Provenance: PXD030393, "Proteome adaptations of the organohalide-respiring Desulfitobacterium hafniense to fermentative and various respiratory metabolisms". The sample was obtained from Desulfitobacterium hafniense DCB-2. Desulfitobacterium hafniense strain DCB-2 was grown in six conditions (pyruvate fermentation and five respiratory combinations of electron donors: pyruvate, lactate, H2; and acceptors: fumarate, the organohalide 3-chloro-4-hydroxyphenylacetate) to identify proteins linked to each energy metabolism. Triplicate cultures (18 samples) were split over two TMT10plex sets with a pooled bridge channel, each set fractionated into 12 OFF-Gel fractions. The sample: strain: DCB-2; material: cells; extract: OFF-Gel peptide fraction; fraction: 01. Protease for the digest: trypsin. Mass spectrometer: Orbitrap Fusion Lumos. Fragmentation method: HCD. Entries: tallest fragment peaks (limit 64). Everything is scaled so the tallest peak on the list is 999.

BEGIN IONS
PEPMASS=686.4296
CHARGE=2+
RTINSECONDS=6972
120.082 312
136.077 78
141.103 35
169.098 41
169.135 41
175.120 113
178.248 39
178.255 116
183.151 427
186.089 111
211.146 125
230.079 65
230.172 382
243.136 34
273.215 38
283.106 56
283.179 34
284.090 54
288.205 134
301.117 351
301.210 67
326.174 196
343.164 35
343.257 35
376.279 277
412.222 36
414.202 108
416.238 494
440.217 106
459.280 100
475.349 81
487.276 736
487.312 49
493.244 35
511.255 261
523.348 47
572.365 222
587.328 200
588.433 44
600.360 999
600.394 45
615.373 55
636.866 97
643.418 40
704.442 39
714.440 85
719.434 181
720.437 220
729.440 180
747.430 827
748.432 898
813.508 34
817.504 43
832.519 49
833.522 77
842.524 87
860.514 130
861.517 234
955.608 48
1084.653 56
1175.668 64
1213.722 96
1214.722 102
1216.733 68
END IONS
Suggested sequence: (tmt)-GTVLELLEIR - very likely, 90%
Modified residues: a TMT 6/10/11-plex tag on the N-terminus
Formula: C59[13C]4H111N14[15N]O18
Theoretical neutral mass: 1370.8336 Da
Share of listed intensity explained: 11%
Backbone bonds with an ion: 7 of 9
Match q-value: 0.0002
Source protein: GntR domain protein (Dhaf_3404, B8FPJ0)
Protein's organism: Desulfitobacterium hafniense
Observed mass: 1370.845 Da
Peak identities: y1 = 175.120; cleaved tag = 230.172; y2 = 288.205; b3 = 487.312; b4 = 600.394; y5 = 643.418; b5 = 729.440; b6 = 842.524; b7 = 955.608; b8 = 1084.653